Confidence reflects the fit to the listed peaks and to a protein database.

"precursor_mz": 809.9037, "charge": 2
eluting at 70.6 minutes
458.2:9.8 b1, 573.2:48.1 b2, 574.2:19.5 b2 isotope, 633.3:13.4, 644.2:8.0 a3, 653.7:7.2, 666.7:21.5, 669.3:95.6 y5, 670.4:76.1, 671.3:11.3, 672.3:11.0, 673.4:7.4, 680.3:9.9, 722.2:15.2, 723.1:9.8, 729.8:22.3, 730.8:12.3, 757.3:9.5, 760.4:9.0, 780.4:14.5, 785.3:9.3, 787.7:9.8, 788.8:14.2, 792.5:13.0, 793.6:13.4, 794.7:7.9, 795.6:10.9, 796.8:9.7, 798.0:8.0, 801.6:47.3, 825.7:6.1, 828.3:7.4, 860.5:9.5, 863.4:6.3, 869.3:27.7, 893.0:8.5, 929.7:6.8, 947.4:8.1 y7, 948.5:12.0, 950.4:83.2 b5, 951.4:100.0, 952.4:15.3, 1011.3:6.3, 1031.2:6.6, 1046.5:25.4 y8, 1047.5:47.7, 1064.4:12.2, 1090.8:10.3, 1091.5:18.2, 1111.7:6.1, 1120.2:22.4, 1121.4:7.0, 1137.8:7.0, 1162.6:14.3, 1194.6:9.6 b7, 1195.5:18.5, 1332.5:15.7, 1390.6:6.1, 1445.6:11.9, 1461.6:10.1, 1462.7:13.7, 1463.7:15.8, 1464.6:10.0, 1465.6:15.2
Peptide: [TMT6plex]-C[Nethylmaleimide]DVYDIMHLR
Confidence: 0.99
PTMs: a TMT 6/10/11-plex tag on the N-terminus and N-ethylmaleimide on C1
Theoretical neutral mass: 1617.7846 Da
Precursor error: +5.1 ppm
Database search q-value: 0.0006
From protein: NADH dehydrogenase [ubiquinone] 1 alpha subcomplex subunit 9, mitochondrial (Ndufa9, Q9DC69)
Species: Mus musculus
Stretches of unproven order: Y4-D5, I6-M7, H8-R10

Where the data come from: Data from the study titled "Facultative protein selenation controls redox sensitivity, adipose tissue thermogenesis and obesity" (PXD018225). The sample analysed here came from Mus musculus. Tissue homogenized with TCEP and iodoacetamide or NEM alkylation, LysC/trypsin digestion, C18 SPE; nanoLC C18 180 min gradient, data-dependent MS/MS on Orbitrap (Fusion/Velos), some experiments with TMT SPS-MS3 quantitation. Proteins were subjected to digestion with trypsin. The fragmentation method was CID, and the measurements were made on LTQ Orbitrap Velos. Fragment masses are of low resolution, good to about 0.5 m/z.